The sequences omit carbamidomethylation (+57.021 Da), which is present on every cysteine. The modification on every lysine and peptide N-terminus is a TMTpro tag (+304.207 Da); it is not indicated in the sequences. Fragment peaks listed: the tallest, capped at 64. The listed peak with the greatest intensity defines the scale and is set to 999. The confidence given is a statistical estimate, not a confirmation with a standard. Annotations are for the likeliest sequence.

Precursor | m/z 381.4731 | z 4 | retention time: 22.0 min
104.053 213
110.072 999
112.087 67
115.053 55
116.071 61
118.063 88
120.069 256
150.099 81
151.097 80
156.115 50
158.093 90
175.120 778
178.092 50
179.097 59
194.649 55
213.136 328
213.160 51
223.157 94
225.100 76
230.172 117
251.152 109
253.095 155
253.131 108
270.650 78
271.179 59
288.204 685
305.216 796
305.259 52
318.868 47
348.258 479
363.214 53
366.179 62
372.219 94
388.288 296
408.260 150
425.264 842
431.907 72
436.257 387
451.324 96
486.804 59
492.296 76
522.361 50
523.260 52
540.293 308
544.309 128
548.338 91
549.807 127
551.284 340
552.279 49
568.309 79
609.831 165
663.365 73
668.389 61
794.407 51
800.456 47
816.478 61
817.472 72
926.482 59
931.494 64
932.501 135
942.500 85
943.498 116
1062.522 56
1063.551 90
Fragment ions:
175.120: y1
288.204: y2
425.264: y3
213.136: y3++
540.293: y4
270.650: y4++
486.804: y5++
544.309: y6++
363.214: y6+++
436.257: b1
551.284: b2
492.296: b3++
549.807: b4++
158.093: y1-NH3
271.179: y2-NH3
523.260: y4-NH3
609.831: b5-NH3++
408.260: a1
223.157: internal-HL-CO
225.100: internal-DH-CO
251.152: internal-HL
253.095: internal-DH
366.179: internal-DHL
548.338: internal-DK
663.365: internal-DKD
104.053: imm M
110.072: imm H
112.087: imm R-NH3
305.216: whole tag
Peptide: MDKDHLR
Confidence in the match: confident, 99%
PTMs: only the fixed ones; Mass error: +3.3 ppm; Cleavages seen: 6 of 6; Protein's organism: Mus musculus; Residues the ladder does not order: none

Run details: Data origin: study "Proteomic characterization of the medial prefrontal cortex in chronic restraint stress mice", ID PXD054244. Source organism: Mus musculus. Enzyme: trypsin. The spectra were recorded on Orbitrap Fusion Lumos.